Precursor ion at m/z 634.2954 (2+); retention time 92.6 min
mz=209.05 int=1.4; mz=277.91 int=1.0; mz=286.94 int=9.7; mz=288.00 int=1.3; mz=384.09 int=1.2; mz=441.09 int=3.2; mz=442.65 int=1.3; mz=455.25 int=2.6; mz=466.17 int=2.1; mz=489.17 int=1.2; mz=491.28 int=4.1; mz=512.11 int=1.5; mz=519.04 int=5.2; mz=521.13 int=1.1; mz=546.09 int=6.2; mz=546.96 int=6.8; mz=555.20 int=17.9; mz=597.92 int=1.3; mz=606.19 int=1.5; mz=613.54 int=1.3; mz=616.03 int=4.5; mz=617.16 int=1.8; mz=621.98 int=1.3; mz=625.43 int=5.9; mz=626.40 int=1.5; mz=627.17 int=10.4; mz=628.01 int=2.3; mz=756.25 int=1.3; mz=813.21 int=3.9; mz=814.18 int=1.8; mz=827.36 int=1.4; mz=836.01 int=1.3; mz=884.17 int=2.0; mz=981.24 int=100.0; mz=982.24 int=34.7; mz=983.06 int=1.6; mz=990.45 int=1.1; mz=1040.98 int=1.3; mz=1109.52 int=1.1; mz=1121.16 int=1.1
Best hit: SAQPAWDAYMK [0.99]
Mods: none | Elemental formula: C57H82N14O17S | Calculated mass: 1266.5703 Da | Mass error: +4.7 ppm | Explained intensity: 80% | Bonds covered: 5 of 10 | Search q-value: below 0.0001 | Organism: Escherichia coli
Fragment annotation:
mz=209.05 int=1.4 = unassigned; mz=277.91 int=1.0 = unassigned; mz=286.94 int=9.7 = b3; mz=288.00 int=1.3 = unassigned; mz=384.09 int=1.2 = unassigned; mz=441.09 int=3.2 = y3; mz=442.65 int=1.3 = unassigned; mz=455.25 int=2.6 = b5; mz=466.17 int=2.1 = unassigned; mz=489.17 int=1.2 = unassigned; mz=491.28 int=4.1 = y8++; mz=512.11 int=1.5 = unassigned; mz=519.04 int=5.2 = unassigned; mz=521.13 int=1.1 = unassigned; mz=546.09 int=6.2 = y9-H2O++; mz=546.96 int=6.8 = unassigned; mz=555.20 int=17.9 = y9++; mz=597.92 int=1.3 = unassigned; mz=606.19 int=1.5 = unassigned; mz=613.54 int=1.3 = unassigned; mz=616.03 int=4.5 = unassigned; mz=617.16 int=1.8 = unassigned; mz=621.98 int=1.3 = unassigned; mz=625.43 int=5.9 = parent-H2O++; mz=626.40 int=1.5 = unassigned; mz=627.17 int=10.4 = y5; mz=628.01 int=2.3 = y5 iso1; mz=756.25 int=1.3 = unassigned; mz=813.21 int=3.9 = y6; mz=814.18 int=1.8 = y6 iso1; mz=827.36 int=1.4 = unassigned; mz=836.01 int=1.3 = unassigned; mz=884.17 int=2.0 = unassigned; mz=981.24 int=100.0 = y8; mz=982.24 int=34.7 = y8 iso1; mz=983.06 int=1.6 = unassigned; mz=990.45 int=1.1 = unassigned; mz=1040.98 int=1.3 = unassigned; mz=1109.52 int=1.1 = unassigned; mz=1121.16 int=1.1 = unassigned

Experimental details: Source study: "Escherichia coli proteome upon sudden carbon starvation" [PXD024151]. Sample origin: Escherichia coli. The study compares the proteome of Escherichia coli in exponential growth in LB with cells that were suddenly shifted to carbon-free M9 salts for 4 hours. Each condition has two biological replicates, analysed label-free. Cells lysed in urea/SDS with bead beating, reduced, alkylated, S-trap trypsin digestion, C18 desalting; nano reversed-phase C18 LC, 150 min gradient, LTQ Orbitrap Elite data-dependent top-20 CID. The sample: material: cells. Enzyme used for proteolysis: trypsin. How were the spectra acquired? On LTQ Orbitrap Elite, using CID. Fragments were measured at unit resolution, so match them within 0.5 m/z.